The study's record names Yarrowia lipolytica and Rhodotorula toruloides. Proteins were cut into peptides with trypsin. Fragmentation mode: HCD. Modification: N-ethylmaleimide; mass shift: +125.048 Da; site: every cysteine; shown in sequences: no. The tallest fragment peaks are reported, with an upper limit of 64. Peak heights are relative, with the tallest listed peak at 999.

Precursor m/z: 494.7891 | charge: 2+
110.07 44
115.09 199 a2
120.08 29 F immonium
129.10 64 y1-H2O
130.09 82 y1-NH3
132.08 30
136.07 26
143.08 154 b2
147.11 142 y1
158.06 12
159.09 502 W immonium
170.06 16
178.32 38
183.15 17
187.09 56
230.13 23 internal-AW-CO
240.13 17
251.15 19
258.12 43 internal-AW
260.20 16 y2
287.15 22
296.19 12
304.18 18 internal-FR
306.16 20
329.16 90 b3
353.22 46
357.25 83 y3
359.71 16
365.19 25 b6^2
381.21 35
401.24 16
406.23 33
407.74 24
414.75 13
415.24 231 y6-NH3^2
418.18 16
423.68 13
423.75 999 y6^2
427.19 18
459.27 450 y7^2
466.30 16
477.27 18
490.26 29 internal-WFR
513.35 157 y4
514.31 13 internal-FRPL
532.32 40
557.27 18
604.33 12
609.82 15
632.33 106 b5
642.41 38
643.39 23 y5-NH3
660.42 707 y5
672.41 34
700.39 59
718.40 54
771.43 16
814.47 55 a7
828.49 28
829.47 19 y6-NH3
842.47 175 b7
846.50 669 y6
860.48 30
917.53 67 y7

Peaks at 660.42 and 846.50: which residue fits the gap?
Here the gap is 186.08, a match for tryptophan (W) with its residue mass of 186.08.

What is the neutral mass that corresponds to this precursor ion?
The neutral mass is 987.564 Da, from (m/z − 1.00728) × 2.

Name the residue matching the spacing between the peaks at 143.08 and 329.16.
Delta = 186.08; match: tryptophan (W) (residue mass 186.08).

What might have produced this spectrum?
AAWFRPLK
Match probability: 99%

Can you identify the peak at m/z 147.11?
Ion y1 is the peak at m/z 147.11: the last residue (K), charge 1+.